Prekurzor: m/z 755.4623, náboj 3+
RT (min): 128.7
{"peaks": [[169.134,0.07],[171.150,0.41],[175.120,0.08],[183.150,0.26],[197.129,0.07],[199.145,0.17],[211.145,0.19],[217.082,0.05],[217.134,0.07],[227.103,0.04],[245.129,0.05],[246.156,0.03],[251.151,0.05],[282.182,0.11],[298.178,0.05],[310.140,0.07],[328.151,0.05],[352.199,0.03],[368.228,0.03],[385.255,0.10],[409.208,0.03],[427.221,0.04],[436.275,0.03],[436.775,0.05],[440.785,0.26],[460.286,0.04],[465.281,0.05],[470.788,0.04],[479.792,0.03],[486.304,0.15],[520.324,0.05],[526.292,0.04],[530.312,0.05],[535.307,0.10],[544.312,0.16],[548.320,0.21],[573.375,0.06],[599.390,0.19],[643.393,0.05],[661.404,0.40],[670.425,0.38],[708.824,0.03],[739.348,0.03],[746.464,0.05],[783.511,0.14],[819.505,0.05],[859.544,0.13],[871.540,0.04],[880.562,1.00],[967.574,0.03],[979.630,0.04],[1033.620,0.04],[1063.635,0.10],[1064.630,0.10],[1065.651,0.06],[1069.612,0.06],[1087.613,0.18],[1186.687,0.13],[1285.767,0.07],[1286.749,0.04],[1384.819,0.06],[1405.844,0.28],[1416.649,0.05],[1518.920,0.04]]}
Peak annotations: 175.12 y1, 385.26 y3, 486.30 y4, 599.39 y5, 670.43 y6, 783.51 y7, 880.56 y8, 440.79 y8^2, 979.63 y9, 1405.84 y13, 1518.92 y14, 1033.62 y19^2, 199.15 b2, 746.46 b7, 859.54 b8, 1285.77 b12, 1384.82 b13, 368.23 y3-17, 171.15 a2, 169.13 VP-28 internal, 183.15 IP-28 internal, 197.13 VP internal, 211.15 IP internal, 217.08 SE internal, 251.15 IH internal, 282.18 PLA internal, 298.18 PVT internal, 352.20 TIH internal, 427.22 PLSE internal, 465.28 TIHI internal, 526.29 PLSEV internal, 548.32 PVTIH internal, 661.40 PVTIHI internal
Best hit: VVPVTIHIPLSEVPLALTPLR (confidence 99%)
Modified residues: none; Theoretical neutral mass: 2263.3668 Da; Protein's organism: Paracoccus denitrificans; Measured neutral mass: 2263.365 Da

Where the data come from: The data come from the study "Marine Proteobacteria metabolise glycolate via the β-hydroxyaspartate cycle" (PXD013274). Species of origin: Paracoccus denitrificans PD1222. Experimental condition: strain: PD1222; material: cells; time: mid-exponential phase; extract: SDS lysate, tryptic peptides (SP3). The proteins were cleaved with trypsin. MS/MS acquired on Q Exactive.